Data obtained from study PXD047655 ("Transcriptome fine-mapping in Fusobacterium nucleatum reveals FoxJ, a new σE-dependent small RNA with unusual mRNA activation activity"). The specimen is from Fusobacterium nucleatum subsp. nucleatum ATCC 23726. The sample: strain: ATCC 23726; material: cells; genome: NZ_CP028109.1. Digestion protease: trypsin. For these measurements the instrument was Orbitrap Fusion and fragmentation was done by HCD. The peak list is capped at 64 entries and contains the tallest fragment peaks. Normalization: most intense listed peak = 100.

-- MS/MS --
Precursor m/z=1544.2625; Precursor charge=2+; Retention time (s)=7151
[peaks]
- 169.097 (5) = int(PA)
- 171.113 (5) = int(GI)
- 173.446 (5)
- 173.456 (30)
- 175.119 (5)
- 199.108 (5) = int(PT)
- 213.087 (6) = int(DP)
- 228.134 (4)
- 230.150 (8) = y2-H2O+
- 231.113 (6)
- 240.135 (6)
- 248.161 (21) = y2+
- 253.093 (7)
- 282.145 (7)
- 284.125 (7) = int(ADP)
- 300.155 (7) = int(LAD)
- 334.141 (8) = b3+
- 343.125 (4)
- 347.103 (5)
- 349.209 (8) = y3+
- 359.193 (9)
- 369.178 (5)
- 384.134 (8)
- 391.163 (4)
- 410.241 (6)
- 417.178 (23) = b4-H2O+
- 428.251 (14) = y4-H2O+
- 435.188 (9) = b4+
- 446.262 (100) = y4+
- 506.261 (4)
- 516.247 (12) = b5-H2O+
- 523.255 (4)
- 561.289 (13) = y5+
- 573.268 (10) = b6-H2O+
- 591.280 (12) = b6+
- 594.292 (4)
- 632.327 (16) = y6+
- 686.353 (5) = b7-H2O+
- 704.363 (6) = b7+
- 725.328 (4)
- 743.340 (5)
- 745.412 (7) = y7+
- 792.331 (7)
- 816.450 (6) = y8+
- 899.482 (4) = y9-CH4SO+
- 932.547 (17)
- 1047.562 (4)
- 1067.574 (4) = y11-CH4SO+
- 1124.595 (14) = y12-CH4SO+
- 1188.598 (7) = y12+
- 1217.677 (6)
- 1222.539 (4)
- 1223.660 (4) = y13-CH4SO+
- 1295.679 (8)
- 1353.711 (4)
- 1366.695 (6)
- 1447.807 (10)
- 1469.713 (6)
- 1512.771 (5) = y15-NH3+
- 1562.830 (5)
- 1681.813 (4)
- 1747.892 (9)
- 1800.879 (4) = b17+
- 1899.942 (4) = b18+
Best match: DAFTVGIVDDVTHTSLEVGPAM(+15.99)ALADPTTK (90%)
Formula: C134H215N33O48S; Calculated monoisotopic mass: 3086.5118 Da; Bond coverage: 13 of 29; Protein match: Pyruvate synthase (nifJ, D5RD18); Neutral mass: 3086.510 Da; Order taken from the database: D1-F3, V5-G6, V8-E17, G19-M22, T29-K30